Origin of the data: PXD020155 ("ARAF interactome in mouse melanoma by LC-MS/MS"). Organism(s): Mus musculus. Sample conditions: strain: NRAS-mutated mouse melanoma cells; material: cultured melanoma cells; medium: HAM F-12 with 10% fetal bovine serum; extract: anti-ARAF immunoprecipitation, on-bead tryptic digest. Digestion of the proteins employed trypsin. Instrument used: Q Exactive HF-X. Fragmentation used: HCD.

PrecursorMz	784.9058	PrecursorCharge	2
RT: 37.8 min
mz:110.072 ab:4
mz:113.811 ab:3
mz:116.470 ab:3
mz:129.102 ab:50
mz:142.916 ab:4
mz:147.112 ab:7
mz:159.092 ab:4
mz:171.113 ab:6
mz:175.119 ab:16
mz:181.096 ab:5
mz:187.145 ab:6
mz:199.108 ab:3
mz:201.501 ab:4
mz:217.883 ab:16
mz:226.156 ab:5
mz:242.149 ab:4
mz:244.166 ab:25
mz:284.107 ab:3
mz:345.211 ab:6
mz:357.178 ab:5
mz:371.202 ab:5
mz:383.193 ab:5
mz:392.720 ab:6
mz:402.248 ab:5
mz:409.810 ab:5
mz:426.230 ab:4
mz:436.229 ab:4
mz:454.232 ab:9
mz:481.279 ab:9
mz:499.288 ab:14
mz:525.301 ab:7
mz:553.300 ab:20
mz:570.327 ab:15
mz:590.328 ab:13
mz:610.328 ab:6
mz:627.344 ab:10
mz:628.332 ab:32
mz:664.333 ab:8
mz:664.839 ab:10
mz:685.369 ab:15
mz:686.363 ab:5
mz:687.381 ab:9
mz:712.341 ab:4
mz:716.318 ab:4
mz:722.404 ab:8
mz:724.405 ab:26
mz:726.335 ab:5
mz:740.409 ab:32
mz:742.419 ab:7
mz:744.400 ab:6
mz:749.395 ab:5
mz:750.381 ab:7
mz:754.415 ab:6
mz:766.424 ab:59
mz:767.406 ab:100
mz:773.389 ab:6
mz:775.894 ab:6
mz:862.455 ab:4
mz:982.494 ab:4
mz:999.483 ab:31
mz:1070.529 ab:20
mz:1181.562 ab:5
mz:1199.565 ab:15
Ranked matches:
1. AGLKEAPENWQTPK (confident)
Modified residues: none
Molecular formula: C70H109N19O22
Theoretical neutral mass: 1567.7995 Da
Precursor mass error: -1.5 ppm
Explained intensity: 36%
Backbone bonds with an ion: 9 of 13
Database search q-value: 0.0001
From protein: Small ribosomal subunit protein mS38 (Aurkaip1, Q9DCJ7)
Marked peaks:
mz:110.072 ab:4 (n/a)
mz:113.811 ab:3 (n/a)
mz:116.470 ab:3 (n/a)
mz:129.102 ab:50 (y1-H2O)
mz:142.916 ab:4 (n/a)
mz:147.112 ab:7 (y1)
mz:159.092 ab:4 (Imm-W)
mz:171.113 ab:6 (n/a)
mz:175.119 ab:16 (n/a)
mz:181.096 ab:5 (n/a)
mz:187.145 ab:6 (n/a)
mz:199.108 ab:3 (n/a)
mz:201.501 ab:4 (n/a)
mz:217.883 ab:16 (n/a)
mz:226.156 ab:5 (y2-H2O)
mz:242.149 ab:4 (b3)
mz:244.166 ab:25 (y2)
mz:284.107 ab:3 (n/a)
mz:345.211 ab:6 (y3)
mz:357.178 ab:5 (n/a)
mz:371.202 ab:5 (n/a)
mz:383.193 ab:5 (n/a)
mz:392.720 ab:6 (n/a)
mz:402.248 ab:5 (n/a)
mz:409.810 ab:5 (n/a)
mz:426.230 ab:4 (KEAP internal)
mz:436.229 ab:4 (n/a)
mz:454.232 ab:9 (n/a)
mz:481.279 ab:9 (b5-H2O)
mz:499.288 ab:14 (b5)
mz:525.301 ab:7 (n/a)
mz:553.300 ab:20 (b6-NH3)
mz:570.327 ab:15 (b6)
mz:590.328 ab:13 (n/a)
mz:610.328 ab:6 (n/a)
mz:627.344 ab:10 (n/a)
mz:628.332 ab:32 (n/a)
mz:664.333 ab:8 (y11(2+))
mz:664.839 ab:10 (y11(2+) isotope)
mz:685.369 ab:15 (n/a)
mz:686.363 ab:5 (n/a)
mz:687.381 ab:9 (n/a)
mz:712.341 ab:4 (n/a)
mz:716.318 ab:4 (n/a)
mz:722.404 ab:8 (n/a)
mz:724.405 ab:26 (n/a)
mz:726.335 ab:5 (n/a)
mz:740.409 ab:32 (n/a)
mz:742.419 ab:7 (n/a)
mz:744.400 ab:6 (n/a)
mz:749.395 ab:5 (y13(2+))
mz:750.381 ab:7 (n/a)
mz:754.415 ab:6 (n/a)
mz:766.424 ab:59 (n/a)
mz:767.406 ab:100 (n/a)
mz:773.389 ab:6 (y6)
mz:775.894 ab:6 (prec-H2O(2+))
mz:862.455 ab:4 (n/a)
mz:982.494 ab:4 (n/a)
mz:999.483 ab:31 (y8)
mz:1070.529 ab:20 (y9)
mz:1181.562 ab:5 (y10-H2O)
mz:1199.565 ab:15 (y10)